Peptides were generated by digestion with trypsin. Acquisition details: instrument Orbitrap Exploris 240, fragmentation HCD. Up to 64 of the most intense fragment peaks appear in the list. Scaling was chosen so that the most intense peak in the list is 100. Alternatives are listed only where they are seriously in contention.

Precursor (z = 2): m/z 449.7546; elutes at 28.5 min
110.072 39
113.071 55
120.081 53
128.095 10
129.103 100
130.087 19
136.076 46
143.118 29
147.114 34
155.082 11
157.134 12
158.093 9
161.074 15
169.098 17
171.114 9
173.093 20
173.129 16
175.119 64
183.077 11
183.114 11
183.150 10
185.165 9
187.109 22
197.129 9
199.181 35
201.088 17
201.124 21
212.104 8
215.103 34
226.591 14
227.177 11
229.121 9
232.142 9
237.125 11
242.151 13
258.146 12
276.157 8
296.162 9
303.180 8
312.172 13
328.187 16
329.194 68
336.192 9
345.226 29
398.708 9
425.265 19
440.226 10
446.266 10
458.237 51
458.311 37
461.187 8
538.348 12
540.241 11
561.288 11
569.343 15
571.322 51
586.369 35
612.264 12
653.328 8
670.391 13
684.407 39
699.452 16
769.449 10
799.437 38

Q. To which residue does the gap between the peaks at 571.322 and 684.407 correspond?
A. The observed gap, 113.085, agrees with the residue mass of leucine or isoleucine (L/I), 113.084.

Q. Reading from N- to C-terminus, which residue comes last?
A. Arginine, R.

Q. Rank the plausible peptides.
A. VDLIEPGR [99%]

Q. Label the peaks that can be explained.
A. y3+ = 329.194, y1+ = 175.119, y5+ = 571.322, y4+ = 458.237, y6+ = 684.407, y7+ = 799.437, b2+ = 215.103, a2+ = 187.109, b3+ = 328.187, y4-H2O+ = 440.226, y2+ = 232.142, y1-NH3+ = 158.093

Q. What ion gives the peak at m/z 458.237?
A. m/z: 458.237 | Ion: y4+ | Description: the last 4 residues (EPGR), charge 1+

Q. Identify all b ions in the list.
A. b2 and b3.